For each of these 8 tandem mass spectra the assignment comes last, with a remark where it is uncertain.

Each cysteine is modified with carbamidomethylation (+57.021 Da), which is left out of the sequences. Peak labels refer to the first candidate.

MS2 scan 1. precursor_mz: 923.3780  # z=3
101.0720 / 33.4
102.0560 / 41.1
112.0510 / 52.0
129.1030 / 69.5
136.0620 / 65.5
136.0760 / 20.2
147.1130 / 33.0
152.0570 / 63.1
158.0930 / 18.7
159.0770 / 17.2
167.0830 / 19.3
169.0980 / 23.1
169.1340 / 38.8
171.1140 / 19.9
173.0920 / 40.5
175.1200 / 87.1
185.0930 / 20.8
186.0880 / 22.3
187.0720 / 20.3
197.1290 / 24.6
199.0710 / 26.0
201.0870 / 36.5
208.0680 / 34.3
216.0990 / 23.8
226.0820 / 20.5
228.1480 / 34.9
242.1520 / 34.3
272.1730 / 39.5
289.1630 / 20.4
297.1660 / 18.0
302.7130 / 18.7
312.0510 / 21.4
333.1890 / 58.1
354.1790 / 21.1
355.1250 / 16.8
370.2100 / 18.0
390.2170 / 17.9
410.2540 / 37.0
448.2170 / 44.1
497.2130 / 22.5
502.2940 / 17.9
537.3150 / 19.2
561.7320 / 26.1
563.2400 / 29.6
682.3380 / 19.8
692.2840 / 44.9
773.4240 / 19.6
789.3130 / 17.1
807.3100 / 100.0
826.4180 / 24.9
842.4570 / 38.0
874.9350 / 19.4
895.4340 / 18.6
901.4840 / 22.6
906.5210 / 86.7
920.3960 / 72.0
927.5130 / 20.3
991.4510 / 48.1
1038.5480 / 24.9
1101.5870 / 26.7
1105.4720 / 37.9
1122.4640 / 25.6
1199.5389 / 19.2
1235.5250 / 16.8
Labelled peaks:
807.3100  y7
175.1200  y1
920.3960  y8
333.1890  y3
991.4510  y9
692.2840  y6
448.2170  y4
102.0560  imm. E
1105.4720  y10
410.2540  b4-H3PO4
228.1480  b2
563.2400  y5
561.7320  b10-H3PO4^2+
1122.4640  b10-H3PO4
826.4180  b8-H3PO4
216.0990  y4-NH3^2+
497.2130  b9-H3PO4^2+
158.0930  y1-NH3
297.1660  b3-H3PO4
789.3130  y7-H2O
1235.5250  b11-H3PO4
Putative peptide: RAS[Phospho]LSTNNS[Phospho]ELAEENAIDEDDSAR via the M+1 peak, highly likely; RAS[Phospho]LS[Phospho]TNNSELAEENAIDEDDSAR via the M+1 peak, less likely
The doubt is over which residue is modified.
Monoisotopic mass: 2766.1019 Da; Intensity explained: 40%; Protein match: Uncharacterized protein (NCU02526, Q7SHT7); Measured neutral mass: 2767.112 Da (M+1 peak)

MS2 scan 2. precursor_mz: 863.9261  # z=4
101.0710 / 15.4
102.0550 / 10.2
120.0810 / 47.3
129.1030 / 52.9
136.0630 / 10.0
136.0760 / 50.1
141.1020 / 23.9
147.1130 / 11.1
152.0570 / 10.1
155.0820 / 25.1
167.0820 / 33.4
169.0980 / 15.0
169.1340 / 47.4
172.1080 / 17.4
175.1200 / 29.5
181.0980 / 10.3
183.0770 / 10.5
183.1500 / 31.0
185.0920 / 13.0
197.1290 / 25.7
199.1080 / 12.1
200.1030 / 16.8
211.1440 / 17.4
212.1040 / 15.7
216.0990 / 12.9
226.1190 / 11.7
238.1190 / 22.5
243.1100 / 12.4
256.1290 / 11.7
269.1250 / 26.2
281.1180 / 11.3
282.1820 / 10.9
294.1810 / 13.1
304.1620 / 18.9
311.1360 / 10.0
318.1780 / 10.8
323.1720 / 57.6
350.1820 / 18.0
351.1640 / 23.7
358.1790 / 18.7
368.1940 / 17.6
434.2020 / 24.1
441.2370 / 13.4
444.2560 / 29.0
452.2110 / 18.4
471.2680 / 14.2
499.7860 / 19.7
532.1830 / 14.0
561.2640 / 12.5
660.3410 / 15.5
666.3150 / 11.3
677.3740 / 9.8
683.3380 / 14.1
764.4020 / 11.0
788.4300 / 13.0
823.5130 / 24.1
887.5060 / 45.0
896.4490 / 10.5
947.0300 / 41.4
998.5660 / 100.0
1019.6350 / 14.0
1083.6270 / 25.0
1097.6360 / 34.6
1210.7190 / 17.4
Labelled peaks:
129.1030  y1-H2O
136.0760  imm. Y
887.5060  y8
444.2560  y8^2+
1083.6270  y10
211.1440  b2-NH3
660.3410  y6-NH3
1019.6350  y10-CH4SO
147.1130  y1
318.1780  y3
102.0550  imm. E
677.3740  y6
Putative peptide: VKESTSSPSAY[Phospho]PGSSPLAATNPSAPVPIM[Oxidation]LVGNK via the M+2 peak, less likely; VKESTSS[Phospho]PSAYPGSSPLAATNPSAPVPIM[Oxidation]LVGNK via the M+2 peak, less likely; VKESTS[Phospho]SPSAYPGSSPLAATNPSAPVPIM[Oxidation]LVGNK via the M+2 peak, less likely; VKES[Phospho]TSSPSAYPGSSPLAATNPSAPVPIM[Oxidation]LVGNK via the M+2 peak, less likely
The doubt is over which residue is modified.
Measured neutral mass: 3451.675 Da (M+2 peak)

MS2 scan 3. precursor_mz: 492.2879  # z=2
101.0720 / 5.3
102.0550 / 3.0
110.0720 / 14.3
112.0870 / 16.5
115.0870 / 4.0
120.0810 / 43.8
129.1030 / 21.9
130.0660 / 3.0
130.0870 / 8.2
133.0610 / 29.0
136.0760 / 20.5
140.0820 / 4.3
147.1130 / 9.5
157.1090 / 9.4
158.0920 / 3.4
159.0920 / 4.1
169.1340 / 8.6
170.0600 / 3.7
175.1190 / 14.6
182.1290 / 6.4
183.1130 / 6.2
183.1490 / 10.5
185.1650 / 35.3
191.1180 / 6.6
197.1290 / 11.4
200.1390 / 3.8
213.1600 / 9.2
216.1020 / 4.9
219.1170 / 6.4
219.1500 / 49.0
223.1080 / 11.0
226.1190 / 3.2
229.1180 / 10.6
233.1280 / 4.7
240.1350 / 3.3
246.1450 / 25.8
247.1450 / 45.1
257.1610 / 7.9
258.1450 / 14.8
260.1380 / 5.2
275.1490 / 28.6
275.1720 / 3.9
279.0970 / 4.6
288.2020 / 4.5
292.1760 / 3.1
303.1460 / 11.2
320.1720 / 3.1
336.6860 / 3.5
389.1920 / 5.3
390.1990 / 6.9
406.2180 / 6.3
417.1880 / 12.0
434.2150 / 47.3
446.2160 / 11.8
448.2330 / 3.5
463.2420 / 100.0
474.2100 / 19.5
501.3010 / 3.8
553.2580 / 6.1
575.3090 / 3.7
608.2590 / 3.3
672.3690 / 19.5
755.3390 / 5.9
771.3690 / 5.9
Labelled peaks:
672.3690  y6
112.0870  imm. R-NH3
175.1190  y1
197.1290  b2
157.1090  y1-H2O
169.1340  a2
288.2020  y2
575.3090  y5
336.6860  y6^2+
158.0920  y1-NH3
102.0550  imm. E
Putative peptide: VPIPSAELR via the M+2 peak, about even
Measured neutral mass: 982.561 Da (M+2 peak)

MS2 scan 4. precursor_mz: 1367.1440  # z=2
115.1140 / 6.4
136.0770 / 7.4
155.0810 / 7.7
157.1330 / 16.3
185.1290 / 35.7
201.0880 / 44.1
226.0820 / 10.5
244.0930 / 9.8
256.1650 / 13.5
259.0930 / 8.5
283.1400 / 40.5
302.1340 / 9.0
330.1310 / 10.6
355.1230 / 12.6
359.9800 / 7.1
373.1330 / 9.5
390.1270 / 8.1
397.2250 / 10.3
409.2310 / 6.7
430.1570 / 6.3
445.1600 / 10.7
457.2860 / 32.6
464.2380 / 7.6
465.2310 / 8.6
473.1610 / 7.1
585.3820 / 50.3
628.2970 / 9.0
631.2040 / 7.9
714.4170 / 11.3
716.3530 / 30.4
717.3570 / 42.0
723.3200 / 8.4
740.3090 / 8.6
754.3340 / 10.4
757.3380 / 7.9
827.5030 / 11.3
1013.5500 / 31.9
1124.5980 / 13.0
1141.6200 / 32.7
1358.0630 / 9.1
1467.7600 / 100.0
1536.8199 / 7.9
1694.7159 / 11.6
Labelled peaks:
1467.7600  y13
585.3820  y5
201.0880  internal-AE
185.1290  b2
1141.6200  y10
457.2860  y4
157.1330  a2
256.1650  b3
1124.5980  y10-NH3
355.1230  internal-EEN-H2O
827.5030  y7
714.4170  y6
330.1310  internal-AEE
226.0820  internal-EN-H2O
244.0930  internal-EN
373.1330  internal-EEN
628.2970  b6
740.3090  b7-NH3
259.0930  internal-EE
757.3380  b7
155.0810  internal-PG
136.0770  imm. Y
430.1570  internal-DQGE
Putative peptide: ALAEENEYDTEPNDQGEIEKRPGK via the M+1 peak, highly likely
Monoisotopic mass: 2731.2573 Da; Intensity explained: 62%; Protein match: Cytochrome c1, heme protein, mitochondrial (cyt-1, P07142); Measured neutral mass: 2732.273 Da (M+1 peak)

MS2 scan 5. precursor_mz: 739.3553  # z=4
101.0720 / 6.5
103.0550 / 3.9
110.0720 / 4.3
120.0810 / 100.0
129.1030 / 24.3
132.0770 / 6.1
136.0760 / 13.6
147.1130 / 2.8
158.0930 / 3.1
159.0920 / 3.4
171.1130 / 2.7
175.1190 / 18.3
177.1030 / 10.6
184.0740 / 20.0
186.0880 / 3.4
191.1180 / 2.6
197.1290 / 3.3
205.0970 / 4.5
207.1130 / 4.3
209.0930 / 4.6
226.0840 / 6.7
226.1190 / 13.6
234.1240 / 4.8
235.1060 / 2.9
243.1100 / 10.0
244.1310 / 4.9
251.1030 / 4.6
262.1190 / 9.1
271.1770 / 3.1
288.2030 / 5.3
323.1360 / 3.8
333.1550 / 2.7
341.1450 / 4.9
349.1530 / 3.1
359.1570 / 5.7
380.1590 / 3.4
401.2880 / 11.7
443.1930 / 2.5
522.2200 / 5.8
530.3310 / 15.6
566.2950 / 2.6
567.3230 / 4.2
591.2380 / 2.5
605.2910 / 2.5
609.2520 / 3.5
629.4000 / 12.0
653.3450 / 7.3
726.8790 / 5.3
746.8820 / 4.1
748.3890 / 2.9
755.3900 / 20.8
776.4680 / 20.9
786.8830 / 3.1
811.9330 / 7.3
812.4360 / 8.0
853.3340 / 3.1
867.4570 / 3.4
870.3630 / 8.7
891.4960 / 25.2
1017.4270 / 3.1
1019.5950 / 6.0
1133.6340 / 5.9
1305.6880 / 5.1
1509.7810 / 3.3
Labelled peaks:
120.0810  imm. F
891.4960  y7
776.4680  y6
755.3900  y13^2+
175.1190  y1
530.3310  y4
136.0760  imm. Y
226.1190  b2-H2O
629.4000  y5
401.2880  y3
177.1030  internal-GF-CO
262.1190  internal-FN
870.3630  b7
812.4360  y14^2+ 13C
811.9330  y14^2+
653.3450  y11^2+
101.0720  imm. Q
1019.5950  y8
1133.6340  y9
522.2200  b4
359.1570  b3
288.2030  y2
726.8790  y12^2+
1305.6880  y11
341.1450  b3-H2O
244.1310  b2
234.1240  internal-FN-CO
251.1030  internal-YS
205.0970  internal-GF
207.1130  internal-SF-CO
567.3230  y9^2+
746.8820  y13-NH3^2+
609.2520  b5
1509.7810  y13
271.1770  y2-NH3
349.1530  internal-SFN
158.0930  y1-NH3
853.3340  b7-NH3
1017.4270  b8
235.1060  internal-SF
171.1130  internal-LG
333.1550  internal-NFA
591.2380  b5-H2O
Putative peptide: DKDYSFNFAN[Deamidated]QLGFGDNKDFVELLR via the M+1 peak, about even; DKDYSFNFANQLGFGDNKDFVELLR via the M+2 peak, less likely; DKDYSFNFANQ[Deamidated]LGFGDNKDFVELLR via the M+1 peak, less likely
Deamidation and a 13C precursor both add about 1 Da.
Protein match: Citrate synthase, mitochondrial (cit-1, P34085); Measured neutral mass: 2953.392 Da (M+1 peak)

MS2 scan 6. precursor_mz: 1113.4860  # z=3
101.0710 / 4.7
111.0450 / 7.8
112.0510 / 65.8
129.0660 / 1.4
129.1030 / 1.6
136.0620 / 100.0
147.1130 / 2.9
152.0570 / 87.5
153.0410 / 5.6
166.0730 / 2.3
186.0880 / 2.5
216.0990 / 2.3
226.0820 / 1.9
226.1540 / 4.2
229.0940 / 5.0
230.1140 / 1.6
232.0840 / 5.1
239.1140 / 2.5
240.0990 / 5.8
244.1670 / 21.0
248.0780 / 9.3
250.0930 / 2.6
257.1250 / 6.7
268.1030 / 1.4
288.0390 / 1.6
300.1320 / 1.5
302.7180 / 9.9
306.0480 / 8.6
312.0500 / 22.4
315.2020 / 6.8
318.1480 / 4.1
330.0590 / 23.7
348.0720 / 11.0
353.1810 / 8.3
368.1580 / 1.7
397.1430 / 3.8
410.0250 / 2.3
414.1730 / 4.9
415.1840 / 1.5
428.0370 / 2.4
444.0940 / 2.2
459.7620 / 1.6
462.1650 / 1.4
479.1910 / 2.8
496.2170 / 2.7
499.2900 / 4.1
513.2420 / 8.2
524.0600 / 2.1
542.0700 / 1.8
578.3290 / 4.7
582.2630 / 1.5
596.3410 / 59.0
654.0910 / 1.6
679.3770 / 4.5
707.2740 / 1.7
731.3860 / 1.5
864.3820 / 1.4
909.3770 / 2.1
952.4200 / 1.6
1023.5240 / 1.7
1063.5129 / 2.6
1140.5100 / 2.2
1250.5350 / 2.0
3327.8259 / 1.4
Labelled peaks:
596.3410  y6
244.1670  y2
353.1810  internal-PPSA
513.2420  b5
315.2020  y3
414.1730  b4
578.3290  y6-H2O
101.0710  imm. Q
679.3770  y7-H3PO4
226.1540  y2-H2O
499.2900  y5
397.1430  b4-NH3
147.1130  y1
496.2170  b5-NH3
186.0880  b2
909.3770  b9-NH3
1250.5350  y12-NH3
129.1030  y1-H2O
300.1320  b3
864.3820  y8
Putative peptide: ANNNVNNNAGNNSATQSQQQQSTSST[Phospho]PPSAPK via the M+2 peak, more likely than not; ANNNVNNNAGNNSATQSQQQQSTSS[Phospho]TPPSAPK via the M+2 peak, less likely
The doubt is over which residue is modified.
Measured neutral mass: 3337.436 Da (M+2 peak)

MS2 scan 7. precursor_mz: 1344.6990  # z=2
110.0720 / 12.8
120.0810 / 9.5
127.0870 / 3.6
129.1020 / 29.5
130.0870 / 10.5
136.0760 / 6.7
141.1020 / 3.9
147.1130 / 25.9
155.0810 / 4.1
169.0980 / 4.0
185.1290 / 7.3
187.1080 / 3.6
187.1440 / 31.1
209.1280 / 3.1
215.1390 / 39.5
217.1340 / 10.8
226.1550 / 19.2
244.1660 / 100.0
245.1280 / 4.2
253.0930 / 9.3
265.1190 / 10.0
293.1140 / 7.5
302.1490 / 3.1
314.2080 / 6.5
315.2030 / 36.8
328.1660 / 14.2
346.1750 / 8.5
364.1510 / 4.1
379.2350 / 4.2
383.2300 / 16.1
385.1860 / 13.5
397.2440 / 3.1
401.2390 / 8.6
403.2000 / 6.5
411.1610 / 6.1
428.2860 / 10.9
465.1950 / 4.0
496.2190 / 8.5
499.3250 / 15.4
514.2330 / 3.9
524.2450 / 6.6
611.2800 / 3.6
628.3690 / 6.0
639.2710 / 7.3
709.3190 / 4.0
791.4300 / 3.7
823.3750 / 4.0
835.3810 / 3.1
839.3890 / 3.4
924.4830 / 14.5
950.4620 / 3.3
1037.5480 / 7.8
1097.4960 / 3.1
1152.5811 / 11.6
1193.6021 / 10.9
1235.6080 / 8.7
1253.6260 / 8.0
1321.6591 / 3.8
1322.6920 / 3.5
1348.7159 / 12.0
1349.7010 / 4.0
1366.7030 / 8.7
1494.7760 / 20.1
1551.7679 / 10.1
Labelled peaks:
244.1660  y2
215.1390  b2
315.2030  y3
187.1440  a2
129.1020  y1-H2O
147.1130  y1
1494.7760  b14
226.1550  y2-H2O
383.2300  b4-H2O
499.3250  y5
924.4830  b9
328.1660  internal-PFT-H2O
110.0720  imm. H
1348.7159  b13-H2O
1152.5811  b11
1193.6021  y11
428.2860  y4
217.1340  internal-PF-CO
130.0870  y1-NH3
265.1190  internal-TY
120.0810  imm. F
253.0930  internal-HD
1235.6080  b12-H2O
1366.7030  b13
401.2390  b4
346.1750  internal-PFT
1253.6260  b12
1037.5480  b10
293.1140  internal-YE
185.1290  internal-AL
136.0760  imm. Y
314.2080  b3
403.2000  internal-GPFT
411.1610  internal-GTHD
628.3690  y6
245.1280  internal-PF
364.1510  internal-YEA
155.0810  internal-GP
169.0980  internal-AP
465.1950  internal-TYEA
709.3190  internal-PFTYEA
141.1020  internal-AP-CO
1321.6591  y12
791.4300  y7
187.1080  internal-VS
127.0870  internal-GP-CO
302.1490  internal-GPF
Putative peptide: TLVSIGTHDLDTIQGPFTYEALAPK via the M+1 peak, almost certain
Monoisotopic mass: 2686.3854 Da; Intensity explained: 87%; Protein match: phenylalanine--tRNA ligase (NCU08888, Q1K6A2); Measured neutral mass: 2687.383 Da (M+1 peak)

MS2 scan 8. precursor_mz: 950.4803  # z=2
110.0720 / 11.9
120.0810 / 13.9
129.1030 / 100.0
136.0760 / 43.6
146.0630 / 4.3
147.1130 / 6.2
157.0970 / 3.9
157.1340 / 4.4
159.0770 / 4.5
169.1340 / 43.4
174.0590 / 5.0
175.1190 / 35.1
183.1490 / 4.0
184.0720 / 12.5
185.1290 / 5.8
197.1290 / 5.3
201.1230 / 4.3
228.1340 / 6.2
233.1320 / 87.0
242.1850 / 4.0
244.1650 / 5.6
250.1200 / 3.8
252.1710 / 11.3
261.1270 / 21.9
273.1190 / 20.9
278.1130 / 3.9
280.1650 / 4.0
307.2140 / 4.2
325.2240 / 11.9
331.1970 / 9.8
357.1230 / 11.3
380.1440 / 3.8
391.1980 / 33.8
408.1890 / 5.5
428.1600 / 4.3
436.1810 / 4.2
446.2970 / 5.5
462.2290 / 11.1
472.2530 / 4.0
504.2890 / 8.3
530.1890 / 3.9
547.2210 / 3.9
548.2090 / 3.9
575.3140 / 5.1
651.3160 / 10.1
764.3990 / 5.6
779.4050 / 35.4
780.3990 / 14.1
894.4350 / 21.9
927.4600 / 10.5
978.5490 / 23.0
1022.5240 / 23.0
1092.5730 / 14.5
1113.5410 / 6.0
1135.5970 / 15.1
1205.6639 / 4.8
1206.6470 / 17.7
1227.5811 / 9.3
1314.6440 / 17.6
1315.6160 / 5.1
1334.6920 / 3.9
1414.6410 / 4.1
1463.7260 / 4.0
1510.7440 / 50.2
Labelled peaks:
233.1320  a2
1510.7440  y13
136.0760  imm. Y
175.1190  y1
391.1980  internal-YIN
261.1270  b2
325.2240  b3-CH4SO
462.2290  internal-YINA
927.4600  y8
651.3160  y6
1227.5811  y10
1113.5410  y9
764.3990  y7
197.1290  b2-CH4SO
Putative peptide: M[Oxidation]LKPVSNWYINAAGYR via the M+1 peak, almost certain
Monoisotopic mass: 1897.9509 Da; Intensity explained: 38%; Protein match: Cytochrome b-c1 complex subunit 7 (qcr7, Q871K1); Measured neutral mass: 1898.946 Da (M+1 peak)

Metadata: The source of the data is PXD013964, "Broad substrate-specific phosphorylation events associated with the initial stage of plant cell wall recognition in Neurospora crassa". Species: Neurospora crassa. The proteins underwent trypsin digestion. Spectrometer: Q Exactive.